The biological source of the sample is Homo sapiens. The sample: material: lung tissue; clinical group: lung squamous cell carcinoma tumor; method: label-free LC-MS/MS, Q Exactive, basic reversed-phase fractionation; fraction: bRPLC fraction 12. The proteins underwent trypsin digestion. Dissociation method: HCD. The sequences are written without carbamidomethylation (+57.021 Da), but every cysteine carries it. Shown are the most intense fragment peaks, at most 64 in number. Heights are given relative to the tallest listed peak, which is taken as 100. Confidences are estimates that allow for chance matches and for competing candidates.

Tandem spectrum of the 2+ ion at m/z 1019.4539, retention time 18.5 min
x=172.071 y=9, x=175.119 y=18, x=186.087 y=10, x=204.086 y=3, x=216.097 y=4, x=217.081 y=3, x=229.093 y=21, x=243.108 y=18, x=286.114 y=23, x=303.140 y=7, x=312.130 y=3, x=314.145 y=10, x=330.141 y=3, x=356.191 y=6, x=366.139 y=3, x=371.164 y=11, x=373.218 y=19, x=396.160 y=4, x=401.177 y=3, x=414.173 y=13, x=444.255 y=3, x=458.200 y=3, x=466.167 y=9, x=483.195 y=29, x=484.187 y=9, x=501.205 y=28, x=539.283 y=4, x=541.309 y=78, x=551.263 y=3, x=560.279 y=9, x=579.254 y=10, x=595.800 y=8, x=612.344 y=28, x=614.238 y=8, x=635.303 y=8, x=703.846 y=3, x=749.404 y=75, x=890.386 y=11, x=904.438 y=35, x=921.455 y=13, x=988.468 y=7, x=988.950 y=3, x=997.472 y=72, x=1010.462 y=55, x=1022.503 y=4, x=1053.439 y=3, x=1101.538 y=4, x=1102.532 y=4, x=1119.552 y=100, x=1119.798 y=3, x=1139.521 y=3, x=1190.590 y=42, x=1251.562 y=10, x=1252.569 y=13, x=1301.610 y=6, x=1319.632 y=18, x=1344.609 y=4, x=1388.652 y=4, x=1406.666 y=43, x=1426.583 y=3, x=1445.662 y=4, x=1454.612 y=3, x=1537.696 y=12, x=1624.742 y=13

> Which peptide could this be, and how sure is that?
[Carbamyl]-GAGGQSMSEAPTGDHAPAPTR
Estimated probability: 99%

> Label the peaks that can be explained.
b2 172.071 | y1 175.119 | int. GQ 186.087 | int. QS 216.097 | int. SE 217.081 | b3 229.093 | int. GGQ 243.108 | b4 286.114 | int. AGGQ 314.145 | int. GGQS 330.141 | y3-NH3 356.191 | y3 373.218 | b5-H2O 396.160 | b5 414.173 | y4 444.255 | b6-H2O 483.195 | b6 501.205 | y5 541.309 | y11 2+ 560.279 | int. PTGDHA 579.254 | y12 2+ 595.800 | y6 612.344 | b7-H2O 614.238 | y7 749.404 | y9 921.455 | p-H2O 2+ 1010.462 | y10 1022.503 | y11-H2O 1101.538 | y11-NH3 1102.532 | y11 1119.552 | y12 1190.590 | y13-H2O 1301.610 | y13 1319.632 | y14-H2O 1388.652 | y14 1406.666 | y15 1537.696 | y16 1624.742

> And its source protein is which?
Latent-transforming growth factor beta-binding protein 2 (LTBP2, Q14767), residues 1390 to 1410.

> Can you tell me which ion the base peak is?
The m/z 1119.552 peak is y11, meaning the last 11 residues (PTGDHAPAPTR), charge 1+.